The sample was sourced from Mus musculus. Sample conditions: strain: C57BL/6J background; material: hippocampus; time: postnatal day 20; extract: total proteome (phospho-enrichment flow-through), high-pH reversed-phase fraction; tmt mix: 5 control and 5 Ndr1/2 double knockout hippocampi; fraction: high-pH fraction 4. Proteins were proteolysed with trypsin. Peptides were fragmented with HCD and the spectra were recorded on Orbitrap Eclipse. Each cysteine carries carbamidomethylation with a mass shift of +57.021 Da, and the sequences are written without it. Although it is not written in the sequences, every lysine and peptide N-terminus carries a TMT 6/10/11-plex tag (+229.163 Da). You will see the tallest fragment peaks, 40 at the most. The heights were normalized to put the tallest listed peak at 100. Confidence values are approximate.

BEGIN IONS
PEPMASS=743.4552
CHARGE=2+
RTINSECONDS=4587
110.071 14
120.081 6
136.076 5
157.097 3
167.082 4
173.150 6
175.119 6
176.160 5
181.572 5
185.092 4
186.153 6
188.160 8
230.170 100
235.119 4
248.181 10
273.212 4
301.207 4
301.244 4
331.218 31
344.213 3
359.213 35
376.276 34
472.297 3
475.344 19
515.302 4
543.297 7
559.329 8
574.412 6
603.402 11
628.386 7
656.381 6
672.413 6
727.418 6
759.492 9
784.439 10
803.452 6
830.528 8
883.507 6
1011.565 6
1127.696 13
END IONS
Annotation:
376.276: y1 +K
475.344: y2 +V
603.402: y3 +Q
759.492: y5 +GV
830.528: y6 +A
1127.696: y9 +PSL
359.213: b1 +E
543.297: b3 +PS
656.381: b4 +L
727.418: b5 +A
784.439: b6 +G
883.507: b7 +V
1011.565: b8 +Q
331.218: a1
515.302: a3
628.386: a4
157.097: GV internal
167.082: PS-H2O internal
185.092: PS internal
230.170: whole tag
Sequence: EPSLAGVQVK [99%]
Matched intensity: 72% | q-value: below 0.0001 | Protein: Histone deacetylase 4 (Hdac4, Q6NZM9) | Order not shown by the fragments: P2-S3